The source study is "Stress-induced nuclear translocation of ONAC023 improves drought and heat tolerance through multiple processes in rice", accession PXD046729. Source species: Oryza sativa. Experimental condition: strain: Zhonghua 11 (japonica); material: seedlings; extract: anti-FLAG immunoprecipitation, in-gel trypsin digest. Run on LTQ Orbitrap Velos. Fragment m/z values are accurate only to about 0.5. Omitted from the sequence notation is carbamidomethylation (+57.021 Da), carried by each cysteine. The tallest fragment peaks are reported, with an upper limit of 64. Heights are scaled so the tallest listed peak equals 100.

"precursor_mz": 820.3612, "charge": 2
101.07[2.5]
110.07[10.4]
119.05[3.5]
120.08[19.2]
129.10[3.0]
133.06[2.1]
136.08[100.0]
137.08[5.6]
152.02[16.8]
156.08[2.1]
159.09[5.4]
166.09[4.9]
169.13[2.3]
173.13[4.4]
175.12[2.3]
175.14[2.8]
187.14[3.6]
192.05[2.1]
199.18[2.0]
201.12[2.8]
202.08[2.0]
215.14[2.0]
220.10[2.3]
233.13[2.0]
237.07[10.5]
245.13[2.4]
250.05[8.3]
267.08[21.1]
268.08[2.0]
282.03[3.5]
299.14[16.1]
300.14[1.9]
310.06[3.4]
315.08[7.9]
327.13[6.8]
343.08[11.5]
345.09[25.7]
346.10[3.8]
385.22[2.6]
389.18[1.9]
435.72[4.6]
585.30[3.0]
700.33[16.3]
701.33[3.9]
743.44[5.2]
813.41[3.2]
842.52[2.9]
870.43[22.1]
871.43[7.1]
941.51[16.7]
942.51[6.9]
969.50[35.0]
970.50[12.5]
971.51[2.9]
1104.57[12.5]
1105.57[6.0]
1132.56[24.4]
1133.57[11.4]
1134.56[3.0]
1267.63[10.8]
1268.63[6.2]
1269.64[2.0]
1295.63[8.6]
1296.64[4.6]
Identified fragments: imm Y (136.08), y1+ (175.14), y8++ (435.72), y6+ (700.33), y6+ isotope (701.33), y7+ (813.41), y8+ (870.43), y8+ isotope (871.43), y9+ (941.51), y9+ isotope (942.51), y10+ (1104.57), y10+ isotope (1105.57)
Best match: HTSLPYAGLS(+79.97)DDGAR - 0.95
Monoisotopic mass: 1638.7039 Da | Matched intensity: 36% | Order not fixed by the main ion series: H1-P5, S10-A14